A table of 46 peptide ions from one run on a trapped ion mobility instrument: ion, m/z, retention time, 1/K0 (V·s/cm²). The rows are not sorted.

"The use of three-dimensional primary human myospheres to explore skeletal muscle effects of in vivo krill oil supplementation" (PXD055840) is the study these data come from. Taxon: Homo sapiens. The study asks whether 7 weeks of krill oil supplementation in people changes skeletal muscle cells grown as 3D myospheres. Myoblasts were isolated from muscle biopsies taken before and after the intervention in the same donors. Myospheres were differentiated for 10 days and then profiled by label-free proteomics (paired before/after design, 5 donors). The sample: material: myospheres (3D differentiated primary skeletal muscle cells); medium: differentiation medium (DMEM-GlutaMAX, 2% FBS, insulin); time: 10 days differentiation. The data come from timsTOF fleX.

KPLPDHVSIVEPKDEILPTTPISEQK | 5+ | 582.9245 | 26.1 min | 0.898
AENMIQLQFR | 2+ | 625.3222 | 29.8 min | 0.902
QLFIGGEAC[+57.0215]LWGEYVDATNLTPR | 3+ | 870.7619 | 41.7 min | 1.077
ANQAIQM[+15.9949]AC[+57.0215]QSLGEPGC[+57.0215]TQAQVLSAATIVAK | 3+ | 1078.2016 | 33.7 min | 1.204
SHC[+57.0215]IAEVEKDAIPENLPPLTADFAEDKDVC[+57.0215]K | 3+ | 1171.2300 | 31.3 min | 1.126
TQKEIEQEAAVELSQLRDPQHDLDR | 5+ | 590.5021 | 29.9 min | 0.862
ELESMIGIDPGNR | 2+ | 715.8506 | 28.6 min | 0.946
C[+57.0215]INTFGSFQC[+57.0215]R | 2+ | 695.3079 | 23.9 min | 0.931
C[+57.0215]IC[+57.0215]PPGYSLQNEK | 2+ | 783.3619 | 20.5 min | 0.977
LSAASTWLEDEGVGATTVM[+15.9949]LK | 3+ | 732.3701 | 34.5 min | 0.977
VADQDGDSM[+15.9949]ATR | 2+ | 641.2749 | 5.3 min | 0.857
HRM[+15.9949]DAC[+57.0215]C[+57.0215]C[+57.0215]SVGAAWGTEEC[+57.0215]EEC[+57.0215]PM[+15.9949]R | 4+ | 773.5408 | 16.7 min | 0.961
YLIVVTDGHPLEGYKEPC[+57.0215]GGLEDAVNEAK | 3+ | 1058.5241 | 30.4 min | 1.125
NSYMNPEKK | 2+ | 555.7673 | 7.0 min | 0.856
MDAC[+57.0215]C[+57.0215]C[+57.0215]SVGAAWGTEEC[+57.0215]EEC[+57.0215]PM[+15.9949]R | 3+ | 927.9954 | 23.7 min | 1.023
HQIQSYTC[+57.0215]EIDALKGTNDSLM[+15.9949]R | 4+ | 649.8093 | 24.3 min | 0.869
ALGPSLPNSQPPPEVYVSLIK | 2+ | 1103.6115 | 36.5 min | 1.229
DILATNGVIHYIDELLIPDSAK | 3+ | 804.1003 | 42.1 min | 1.000
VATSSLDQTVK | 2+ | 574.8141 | 12.9 min | 0.855
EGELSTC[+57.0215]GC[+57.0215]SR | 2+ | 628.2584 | 8.4 min | 0.874
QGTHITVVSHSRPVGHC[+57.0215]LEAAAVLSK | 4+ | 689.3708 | 17.8 min | 0.862
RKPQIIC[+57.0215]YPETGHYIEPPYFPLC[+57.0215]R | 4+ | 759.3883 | 30.5 min | 0.984
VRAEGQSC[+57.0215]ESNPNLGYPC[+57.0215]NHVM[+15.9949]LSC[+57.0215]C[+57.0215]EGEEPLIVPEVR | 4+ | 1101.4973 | 29.4 min | 0.967
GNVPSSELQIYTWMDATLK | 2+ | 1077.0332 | 41.3 min | 1.185
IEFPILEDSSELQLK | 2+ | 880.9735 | 39.6 min | 1.079
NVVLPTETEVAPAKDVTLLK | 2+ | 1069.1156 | 30.9 min | 1.261
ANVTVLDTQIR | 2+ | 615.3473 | 23.7 min | 0.902
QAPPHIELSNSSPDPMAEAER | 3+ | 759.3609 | 23.9 min | 0.900
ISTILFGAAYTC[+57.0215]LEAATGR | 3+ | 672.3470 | 41.2 min | 0.901
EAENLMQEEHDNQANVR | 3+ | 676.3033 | 14.3 min | 0.867
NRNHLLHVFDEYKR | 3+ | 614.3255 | 17.3 min | 0.868
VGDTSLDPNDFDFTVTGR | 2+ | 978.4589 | 33.7 min | 1.134
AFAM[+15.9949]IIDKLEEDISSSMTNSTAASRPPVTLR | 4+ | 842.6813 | 41.9 min | 1.042
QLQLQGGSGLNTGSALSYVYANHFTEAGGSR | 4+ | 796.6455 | 33.5 min | 1.016
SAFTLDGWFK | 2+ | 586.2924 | 37.5 min | 0.868
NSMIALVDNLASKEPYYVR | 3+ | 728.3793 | 37.1 min | 0.968
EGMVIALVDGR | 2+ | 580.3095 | 31.7 min | 0.871
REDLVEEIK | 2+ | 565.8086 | 17.2 min | 0.890
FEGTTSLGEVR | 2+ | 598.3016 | 19.2 min | 0.902
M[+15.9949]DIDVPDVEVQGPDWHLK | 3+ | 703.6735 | 31.9 min | 0.959
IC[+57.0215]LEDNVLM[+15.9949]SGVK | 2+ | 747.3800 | 27.8 min | 0.994
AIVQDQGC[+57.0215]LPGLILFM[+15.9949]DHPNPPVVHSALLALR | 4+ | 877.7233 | 40.2 min | 1.035
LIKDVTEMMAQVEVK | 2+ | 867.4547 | 32.2 min | 1.093
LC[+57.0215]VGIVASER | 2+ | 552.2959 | 22.4 min | 0.860
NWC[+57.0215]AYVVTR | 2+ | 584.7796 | 24.4 min | 0.877
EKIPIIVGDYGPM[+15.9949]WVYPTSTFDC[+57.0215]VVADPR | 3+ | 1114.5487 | 39.1 min | 1.100